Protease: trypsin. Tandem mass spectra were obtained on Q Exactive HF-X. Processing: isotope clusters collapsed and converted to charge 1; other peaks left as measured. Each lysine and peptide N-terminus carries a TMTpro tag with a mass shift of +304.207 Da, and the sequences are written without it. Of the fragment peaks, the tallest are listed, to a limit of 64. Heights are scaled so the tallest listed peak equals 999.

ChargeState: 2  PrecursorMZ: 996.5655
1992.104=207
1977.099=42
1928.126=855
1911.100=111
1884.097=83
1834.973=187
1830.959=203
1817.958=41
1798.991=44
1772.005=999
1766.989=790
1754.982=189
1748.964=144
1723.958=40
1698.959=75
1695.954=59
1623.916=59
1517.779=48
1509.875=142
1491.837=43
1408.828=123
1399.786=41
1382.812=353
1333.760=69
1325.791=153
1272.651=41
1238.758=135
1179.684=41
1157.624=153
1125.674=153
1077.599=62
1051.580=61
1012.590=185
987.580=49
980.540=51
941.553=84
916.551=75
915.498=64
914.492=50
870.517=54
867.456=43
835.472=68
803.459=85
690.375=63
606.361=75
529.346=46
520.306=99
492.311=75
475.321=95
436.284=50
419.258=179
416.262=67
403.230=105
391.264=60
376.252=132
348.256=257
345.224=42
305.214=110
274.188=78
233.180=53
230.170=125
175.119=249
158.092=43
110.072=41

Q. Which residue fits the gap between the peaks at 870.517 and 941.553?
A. Gap 71.036: alanine (A), residue mass 71.037.

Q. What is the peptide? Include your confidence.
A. NTM(ox)SLLAANNLLAGLR - very strong

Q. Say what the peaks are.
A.
- 158.092: y1-NH3
- 175.119: y1
- 305.214: intact tag
- 345.224: y3
- 391.264: a1
- 416.262: y4
- 419.258: b1
- 492.311: a2
- 520.306: b2
- 529.346: y5
- 690.375: b4-CH4SO
- 803.459: b5-CH4SO
- 867.456: b5
- 870.517: y8
- 941.553: y9
- 980.540: b6
- 987.580: b7-CH4SO
- 1012.590: y10
- 1051.580: b7
- 1125.674: y11
- 1238.758: y12
- 1325.791: y13
- 1399.786: b11-CH4SO
- 1408.828: y14-CH4SO
- 1509.875: y15-CH4SO

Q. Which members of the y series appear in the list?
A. y1, y3, y4, y5, y8, y9, y10, y11, y12 and y13.

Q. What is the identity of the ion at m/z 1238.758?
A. m/z 1238.758: y12, the last 12 residues (LLAANNLLAGLR), charge 1+.

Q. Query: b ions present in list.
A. b1, b2, b5, b6 and b7.

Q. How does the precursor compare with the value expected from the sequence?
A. By calculation the m/z is 996.5652, which means an error of +0.3 ppm.